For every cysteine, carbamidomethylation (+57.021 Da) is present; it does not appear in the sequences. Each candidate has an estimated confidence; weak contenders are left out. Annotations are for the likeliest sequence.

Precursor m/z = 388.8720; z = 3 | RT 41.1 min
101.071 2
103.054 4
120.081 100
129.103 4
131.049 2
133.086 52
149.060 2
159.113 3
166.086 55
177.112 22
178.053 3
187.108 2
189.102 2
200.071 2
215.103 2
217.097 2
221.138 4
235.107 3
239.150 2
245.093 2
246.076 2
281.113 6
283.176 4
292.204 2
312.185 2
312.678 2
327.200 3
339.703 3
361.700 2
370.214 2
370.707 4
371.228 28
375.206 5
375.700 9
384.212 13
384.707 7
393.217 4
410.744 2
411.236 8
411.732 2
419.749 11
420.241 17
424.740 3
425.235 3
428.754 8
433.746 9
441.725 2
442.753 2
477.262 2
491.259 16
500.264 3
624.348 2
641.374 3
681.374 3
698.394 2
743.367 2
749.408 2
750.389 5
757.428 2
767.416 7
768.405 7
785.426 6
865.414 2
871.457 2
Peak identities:
101.071 → a1+
120.081 → b2-H2O++
159.113 → int. SV-CO
166.086 → y1+
187.108 → int. SV
215.103 → int. VD
239.150 → b2-H2O+
281.113 → y2+
312.185 → b5-H2O++
312.678 → b5-NH3++
384.212 → b7-H2O++
384.707 → b7-NH3++
393.217 → b7++
433.746 → b8-H2O++
442.753 → b8++
491.259 → b9-H2O++
500.264 → b9++
624.348 → b5-NH3+
641.374 → b5+
681.374 → b6-NH3+
698.394 → b6+
757.428 → a7+
767.416 → b7-H2O+
768.405 → b7-NH3+
785.426 → b7+
ID: QKRLDGSVDF
P(correct): 99%
Modified residues: none
Error: +0.6 ppm
Matched intensity: 52%
Backbone bonds with an ion: 5 of 9
Species: Homo sapiens
Order not shown by the fragments: Q1-D5

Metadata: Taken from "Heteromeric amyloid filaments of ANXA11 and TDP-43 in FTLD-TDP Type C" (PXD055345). Sample from Homo sapiens. Recorded for this sample: material: prefrontal cortex, sarkosyl-insoluble filament extract; clinical group: FTLD-TDP type C; extract: sarkosyl-insoluble, chymotrypsin digest; fraction: 1. Proteolytic enzyme: chymotrypsin. The instrument was Q Exactive Plus, and the fragmentation method was HCD.